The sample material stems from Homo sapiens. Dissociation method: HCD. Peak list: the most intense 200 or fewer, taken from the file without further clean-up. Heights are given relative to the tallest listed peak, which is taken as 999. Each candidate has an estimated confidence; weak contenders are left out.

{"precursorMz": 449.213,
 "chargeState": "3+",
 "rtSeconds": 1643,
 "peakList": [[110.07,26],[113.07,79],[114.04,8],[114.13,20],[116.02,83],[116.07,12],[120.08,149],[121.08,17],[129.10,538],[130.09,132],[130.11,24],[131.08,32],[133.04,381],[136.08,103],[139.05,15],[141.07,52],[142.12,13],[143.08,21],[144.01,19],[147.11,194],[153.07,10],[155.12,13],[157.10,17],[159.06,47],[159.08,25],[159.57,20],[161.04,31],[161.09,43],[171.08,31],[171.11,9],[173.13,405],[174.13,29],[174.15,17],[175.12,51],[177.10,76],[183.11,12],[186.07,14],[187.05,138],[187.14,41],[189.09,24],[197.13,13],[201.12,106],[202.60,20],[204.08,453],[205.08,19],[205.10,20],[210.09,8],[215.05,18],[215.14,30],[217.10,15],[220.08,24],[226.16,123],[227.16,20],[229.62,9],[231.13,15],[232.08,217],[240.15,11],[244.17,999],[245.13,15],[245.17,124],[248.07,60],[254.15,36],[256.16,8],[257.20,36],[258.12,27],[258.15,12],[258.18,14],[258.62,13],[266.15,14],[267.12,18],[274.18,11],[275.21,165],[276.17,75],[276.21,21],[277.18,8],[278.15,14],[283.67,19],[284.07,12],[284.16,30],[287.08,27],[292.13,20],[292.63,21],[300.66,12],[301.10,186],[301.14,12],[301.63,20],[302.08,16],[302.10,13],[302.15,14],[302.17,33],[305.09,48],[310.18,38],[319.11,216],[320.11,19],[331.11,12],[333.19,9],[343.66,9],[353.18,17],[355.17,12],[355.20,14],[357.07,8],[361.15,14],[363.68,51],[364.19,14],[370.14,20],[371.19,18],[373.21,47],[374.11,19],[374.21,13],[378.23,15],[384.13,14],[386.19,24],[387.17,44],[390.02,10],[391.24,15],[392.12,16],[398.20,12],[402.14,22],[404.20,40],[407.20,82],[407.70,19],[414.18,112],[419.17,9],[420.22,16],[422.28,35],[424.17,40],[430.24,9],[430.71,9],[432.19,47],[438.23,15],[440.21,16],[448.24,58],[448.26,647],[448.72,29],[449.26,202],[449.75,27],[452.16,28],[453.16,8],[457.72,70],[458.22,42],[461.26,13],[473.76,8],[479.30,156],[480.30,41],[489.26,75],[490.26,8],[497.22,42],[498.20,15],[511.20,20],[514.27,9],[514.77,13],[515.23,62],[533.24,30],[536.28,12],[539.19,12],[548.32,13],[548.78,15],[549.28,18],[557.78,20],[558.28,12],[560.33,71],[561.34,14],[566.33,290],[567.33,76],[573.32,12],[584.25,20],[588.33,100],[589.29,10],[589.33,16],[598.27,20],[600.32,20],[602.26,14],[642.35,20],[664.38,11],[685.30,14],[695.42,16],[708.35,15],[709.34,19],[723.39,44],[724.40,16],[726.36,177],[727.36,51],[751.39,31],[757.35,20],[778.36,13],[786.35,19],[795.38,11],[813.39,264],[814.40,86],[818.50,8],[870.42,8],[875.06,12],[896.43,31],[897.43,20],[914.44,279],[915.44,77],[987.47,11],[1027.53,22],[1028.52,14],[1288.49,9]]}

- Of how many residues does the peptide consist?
  A total of 12 residues.

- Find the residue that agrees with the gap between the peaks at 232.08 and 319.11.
  With a residue mass of 87.03, serine (S) matches the gap of 87.03.

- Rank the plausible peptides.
  C[Carbamidomethyl]ASLTSC[Carbamidomethyl]SGFKK (confidence 99%)

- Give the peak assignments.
  y1-H2O (129.10); a2 (204.08); int(SL-CO) (173.13); a1 (133.04); y5 (566.33); y8 (914.44); y7 (813.39); b2 (232.08); b3 (319.11); y1 (147.11); b3-H2O (301.10); y6 (726.36); y2 (275.21); y4 (479.30); immonium F (120.08); y1-NH3 (130.09); b4-H2O (414.18); int(SL) (201.12); y7 M+1 (814.40); y7^2 (407.20); y8 M+1 (915.44); int(GF-CO) (177.10); y5 M+1 (567.33); int(FK) (276.17); y8^2 (457.72); b5-H2O (515.23); int(SC[Carbamidomethyl]) (248.07); int(AS-H2O) (141.07); y6 M+1 (727.36); y6^2 (363.68); int(C[Carbamidomethyl]SG) (305.09); b4 (432.19); int(ASLT) (373.21); int(TS-CO) (161.09); y8^2 M+1 (458.22); int(LT-CO) (187.14); y4 M+1 (480.30); a4 (404.20); y2-H2O (257.20); y3 (422.28); int(SLT) (302.17); int(AS-CO) (131.08); y8-H2O (896.43); int(TS-H2O) (171.08); int(LT) (215.14); int(SLT-H2O) (284.16); b5 (533.24); int(SL-CO) M+1 (174.13); int(C[Carbamidomethyl]SGF) (452.16); int(C[Carbamidomethyl]SG-H2O) (287.08); int(AS) (159.08); y1-H2O M+1 (130.11); int(SC[Carbamidomethyl]-CO) (220.08); int(TS) (189.09); y9 (1027.53); y2 M+1 (276.21); int(SGF) (292.13); y10^2 (557.78); y8-H2O M+1 (897.43); int(GF) (205.10); a2 M+1 (205.08); b3 M+1 (320.11); y7^2 M+1 (407.70); y5^2 (283.67); y6-NH3 (709.34); y10-H2O^2 M+1 (549.28); immonium F M+1 (121.08); int(SC[Carbamidomethyl]SG) (392.12); int(SGFK) (420.22); y10-H2O^2 (548.78); y6-H2O (708.35); b6-H2O (602.26); y9 M+1 (1028.52); y2-NH3 (258.18); y6^2 M+1 (364.19); int(ASLT) M+1 (374.21); int(LT-H2O) (197.13); y5-H2O (548.32); y6-NH3^2 (355.17); int(SL-H2O) (183.11); y7-H2O^2 (398.20); y10^2 M+1 (558.28); y4^2 (240.15); y7-H2O (795.38); int(GFK) (333.19); y9^2 (514.27); int(FK) M+1 (277.18); int(C[Carbamidomethyl]SGF) M+1 (453.16)

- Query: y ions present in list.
  y1, y2, y3, y4, y5, y6, y7, y8, y9 and y10.